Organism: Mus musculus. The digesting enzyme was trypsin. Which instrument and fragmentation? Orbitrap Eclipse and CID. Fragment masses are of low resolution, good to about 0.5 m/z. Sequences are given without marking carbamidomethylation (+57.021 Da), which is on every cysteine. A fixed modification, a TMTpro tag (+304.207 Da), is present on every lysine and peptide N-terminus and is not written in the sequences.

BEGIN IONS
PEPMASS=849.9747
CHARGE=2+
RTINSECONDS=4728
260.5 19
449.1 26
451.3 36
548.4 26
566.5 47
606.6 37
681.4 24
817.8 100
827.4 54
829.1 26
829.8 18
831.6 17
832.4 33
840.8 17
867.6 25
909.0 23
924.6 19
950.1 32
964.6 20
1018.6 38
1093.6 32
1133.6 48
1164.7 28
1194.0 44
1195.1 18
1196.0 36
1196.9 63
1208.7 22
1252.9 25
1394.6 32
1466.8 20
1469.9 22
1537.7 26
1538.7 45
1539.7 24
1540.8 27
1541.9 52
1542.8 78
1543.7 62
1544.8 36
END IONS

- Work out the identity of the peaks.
  451.3 = y1+; 548.4 = y2-H2O+; 566.5 = y2+; 681.4 = y3+; 840.8 = prec-H2O++; 964.6 = y6+; 1018.6 = b7+; 1093.6 = y7+; 1133.6 = b8+; 1208.7 = y8+

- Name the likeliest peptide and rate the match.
  - SVDEGLLDS[+27.9949]K, probability 90%